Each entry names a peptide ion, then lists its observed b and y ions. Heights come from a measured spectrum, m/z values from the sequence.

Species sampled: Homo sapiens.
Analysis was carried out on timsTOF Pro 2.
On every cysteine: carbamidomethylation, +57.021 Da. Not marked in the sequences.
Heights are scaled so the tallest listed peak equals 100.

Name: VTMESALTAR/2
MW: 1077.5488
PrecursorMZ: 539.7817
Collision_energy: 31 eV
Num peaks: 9
201.12 12 b2+
347.20 17 y3+
460.29 25 y4+
531.32 13 y5+
618.36 100 y6+
732.36 15 b7+
747.40 44 y7+
878.44 30 y8+
979.49 16 y9+

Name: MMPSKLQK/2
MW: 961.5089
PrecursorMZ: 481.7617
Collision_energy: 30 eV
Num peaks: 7
275.17 60 y2+
388.26 49 y3+
516.35 46 y4+
603.38 80 y5+
688.35 26 b6+
700.44 100 y6+
831.48 29 y7+

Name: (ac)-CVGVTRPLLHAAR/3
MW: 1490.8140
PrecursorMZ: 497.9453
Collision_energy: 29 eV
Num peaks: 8
246.16 87 y2+
284.17 45 y5++
358.18 84 b6++
458.21 63 b4+
567.34 100 y5+
567.35 81 y10++
659.36 84 b12++
925.49 66 b8+

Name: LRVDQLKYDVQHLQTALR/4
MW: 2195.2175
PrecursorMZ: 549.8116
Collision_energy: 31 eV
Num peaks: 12
460.29 15 y4+
483.78 46 y8++
484.29 68 b4+
508.80 33 b8++
533.31 71 y9++
566.31 32 b9++
588.35 73 y5+
612.35 38 b5+
672.36 68 y11++
701.43 100 y6+
725.43 33 b6+
838.49 27 y7+

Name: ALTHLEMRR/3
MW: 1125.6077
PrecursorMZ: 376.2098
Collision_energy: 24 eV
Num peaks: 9
231.63 77 y3++
296.16 66 y4++
331.22 31 y2+
352.70 100 y5++
421.23 89 y6++
471.75 93 y7++
476.76 51 b8++
591.30 90 y4+
704.39 13 y5+